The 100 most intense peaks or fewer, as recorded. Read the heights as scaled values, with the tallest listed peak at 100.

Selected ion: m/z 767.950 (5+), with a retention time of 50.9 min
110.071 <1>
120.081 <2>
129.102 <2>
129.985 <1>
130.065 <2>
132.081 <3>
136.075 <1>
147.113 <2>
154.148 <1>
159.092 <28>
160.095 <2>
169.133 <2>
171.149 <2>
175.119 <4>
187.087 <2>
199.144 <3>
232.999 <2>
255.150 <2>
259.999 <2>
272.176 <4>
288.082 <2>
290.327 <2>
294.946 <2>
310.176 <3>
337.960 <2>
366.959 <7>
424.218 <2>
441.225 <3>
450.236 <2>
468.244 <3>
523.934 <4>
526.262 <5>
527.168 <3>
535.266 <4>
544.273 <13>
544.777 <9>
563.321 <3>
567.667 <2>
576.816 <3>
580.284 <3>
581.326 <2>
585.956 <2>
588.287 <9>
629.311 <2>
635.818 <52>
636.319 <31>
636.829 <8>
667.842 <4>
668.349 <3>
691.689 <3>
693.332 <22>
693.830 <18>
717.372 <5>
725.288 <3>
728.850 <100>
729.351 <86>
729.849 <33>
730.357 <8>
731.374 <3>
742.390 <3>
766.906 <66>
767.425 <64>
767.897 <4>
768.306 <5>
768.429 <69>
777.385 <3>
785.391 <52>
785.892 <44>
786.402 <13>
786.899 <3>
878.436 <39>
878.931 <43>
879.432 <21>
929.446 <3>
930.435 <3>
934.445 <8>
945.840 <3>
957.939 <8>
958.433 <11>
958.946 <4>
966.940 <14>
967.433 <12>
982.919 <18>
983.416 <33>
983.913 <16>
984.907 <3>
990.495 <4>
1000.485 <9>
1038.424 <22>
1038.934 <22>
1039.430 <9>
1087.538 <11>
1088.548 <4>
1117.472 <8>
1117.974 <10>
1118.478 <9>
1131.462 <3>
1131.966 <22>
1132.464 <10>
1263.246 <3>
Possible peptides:
1. YWKSQPKKFC(+57.02)DYC(+57.02)KC(+57.02)WIADNRPSVEFHER at M+1 65%
2. YWKSQ(+0.98)PKKFC(+57.02)DYC(+57.02)KC(+57.02)WIADNRPSVEFHER 25%
The 1 Da shift has two readings: isotope or deamidation.
Source protein: WW domain-binding protein 4 (WBP4, O75554) | Position in protein: 4-32 | Protein's organism: Homo sapiens
Peak labels (best match): 110.071 (immonium H), 120.081 (immonium F), 136.075 (immonium Y), 159.092 (immonium W), 160.095 (immonium W M+1), 175.119 (y(1)), 424.218 (y(10)+++), 441.225 (y(3)), 523.934 (y(13)+++), 585.956 (y(14)+++), 588.287 (y(4)), 635.818 (y(10)++), 636.319 (y(10)++ M+1), 693.332 (b(5)), 728.850 (y(12)++), 729.351 (y(12)++ M+1), 729.849 (y(12)++ M+2), 730.357 (y(12)++ M+3), 785.391 (y(13)++), 785.892 (y(13)++ M+1), 878.436 (y(14)++), 878.931 (y(14)++ M+1), 879.432 (y(14)++ M+2), 958.433 (y(15)++), 1000.485 (y(8))

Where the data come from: The sample was prepared from Homo sapiens. The fragments were produced by HCD.